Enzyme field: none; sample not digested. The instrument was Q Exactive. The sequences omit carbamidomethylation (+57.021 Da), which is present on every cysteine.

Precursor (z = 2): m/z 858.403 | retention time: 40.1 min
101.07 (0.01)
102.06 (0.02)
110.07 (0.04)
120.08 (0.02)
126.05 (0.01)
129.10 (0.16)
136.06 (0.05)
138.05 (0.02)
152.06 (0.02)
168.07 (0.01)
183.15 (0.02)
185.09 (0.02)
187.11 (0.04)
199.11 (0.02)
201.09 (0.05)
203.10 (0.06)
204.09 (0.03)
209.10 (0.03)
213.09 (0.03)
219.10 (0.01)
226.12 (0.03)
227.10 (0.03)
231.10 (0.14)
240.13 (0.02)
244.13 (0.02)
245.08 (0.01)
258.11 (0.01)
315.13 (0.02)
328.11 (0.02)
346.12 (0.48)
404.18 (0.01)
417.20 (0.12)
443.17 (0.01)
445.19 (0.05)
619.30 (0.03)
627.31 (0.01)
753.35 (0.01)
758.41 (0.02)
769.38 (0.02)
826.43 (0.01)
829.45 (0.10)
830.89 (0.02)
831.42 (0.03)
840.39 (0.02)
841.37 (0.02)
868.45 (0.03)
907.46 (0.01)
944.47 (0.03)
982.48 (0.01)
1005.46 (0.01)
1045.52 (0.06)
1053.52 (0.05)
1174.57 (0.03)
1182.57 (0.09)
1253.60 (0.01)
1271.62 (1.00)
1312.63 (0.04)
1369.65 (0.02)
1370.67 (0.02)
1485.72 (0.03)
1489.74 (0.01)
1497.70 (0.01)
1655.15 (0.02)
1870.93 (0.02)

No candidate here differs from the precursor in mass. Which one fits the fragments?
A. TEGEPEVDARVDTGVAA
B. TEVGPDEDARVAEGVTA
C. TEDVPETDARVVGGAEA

Best fit: C
Matching b and y ions: 2 for A, 3 for B and 16 for C.

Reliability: probable
Assignments: 102.06 Imm-E; 199.11 int PE-CO; 201.09 y2-H2O; 203.10 a2; 213.09 b2-H2O; 219.10 y2; 227.10 int PE; 231.10 b2; 245.08 int ED; 258.11 int GAE; 315.13 int GGAE; 328.11 b3-H2O; 346.12 b3; 404.18 y5; 417.20 a4; 443.17 int PETD; 445.19 b4; 627.31 y13-H2O^2; 758.41 y8; 829.45 y9; 944.47 y10; 1045.52 y11; 1174.57 y12; 1253.60 y13-H2O; 1271.62 y13; 1312.63 b12; 1369.65 b13; 1370.67 y14; 1485.72 y15; 1497.70 b15